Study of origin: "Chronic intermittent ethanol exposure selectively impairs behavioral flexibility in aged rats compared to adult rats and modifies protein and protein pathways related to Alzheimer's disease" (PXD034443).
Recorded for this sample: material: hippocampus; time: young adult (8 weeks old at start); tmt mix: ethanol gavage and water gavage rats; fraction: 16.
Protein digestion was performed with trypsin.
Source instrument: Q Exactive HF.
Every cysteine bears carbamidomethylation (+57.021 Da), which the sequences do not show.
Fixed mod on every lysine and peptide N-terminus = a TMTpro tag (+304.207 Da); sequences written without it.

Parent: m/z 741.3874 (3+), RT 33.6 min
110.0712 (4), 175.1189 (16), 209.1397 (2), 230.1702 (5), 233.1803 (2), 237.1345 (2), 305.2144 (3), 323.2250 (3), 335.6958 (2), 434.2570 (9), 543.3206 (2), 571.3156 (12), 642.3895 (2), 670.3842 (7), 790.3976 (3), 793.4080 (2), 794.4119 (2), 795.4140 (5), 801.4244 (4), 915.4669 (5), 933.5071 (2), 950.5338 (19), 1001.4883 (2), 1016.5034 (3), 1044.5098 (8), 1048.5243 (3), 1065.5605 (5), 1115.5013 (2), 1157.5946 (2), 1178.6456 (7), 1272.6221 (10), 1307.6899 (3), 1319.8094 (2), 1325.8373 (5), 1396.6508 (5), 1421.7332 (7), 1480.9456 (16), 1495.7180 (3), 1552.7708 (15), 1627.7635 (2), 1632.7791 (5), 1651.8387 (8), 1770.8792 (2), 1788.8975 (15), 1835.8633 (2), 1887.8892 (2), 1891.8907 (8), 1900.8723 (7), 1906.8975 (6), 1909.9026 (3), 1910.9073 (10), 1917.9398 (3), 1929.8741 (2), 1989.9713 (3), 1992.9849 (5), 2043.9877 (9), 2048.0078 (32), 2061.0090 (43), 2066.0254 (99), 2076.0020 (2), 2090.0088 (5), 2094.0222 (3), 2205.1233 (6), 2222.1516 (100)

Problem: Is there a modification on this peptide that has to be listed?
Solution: Modifications to report: none.

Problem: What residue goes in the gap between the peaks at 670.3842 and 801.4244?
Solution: The interval measures 131.0402 and matches methionine (M), residue mass 131.0405.

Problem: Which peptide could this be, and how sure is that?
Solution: {"EHVMNEIDNNKDR": "99%"}

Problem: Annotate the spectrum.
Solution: 110.0712 [H immonium], 175.1189 [y1+], 305.2144 [whole tag], 335.6958 [b3++], 434.2570 [b1+], 543.3206 [a2+], 571.3156 [b2+], 642.3895 [a3+], 670.3842 [b3+], 801.4244 [b4+], 915.4669 [b5+], 933.5071 [y5-NH3+], 950.5338 [y5+], 1044.5098 [b6+], 1048.5243 [y6-NH3+], 1065.5605 [y6+], 1157.5946 [b7+], 1178.6456 [y7+], 1272.6221 [b8+], 1307.6899 [y8+], 1421.7332 [y9+], 1552.7708 [y10+], 1651.8387 [y11+], 1770.8792 [y12-H2O+], 1788.8975 [y12+], 2222.1516 [prec+]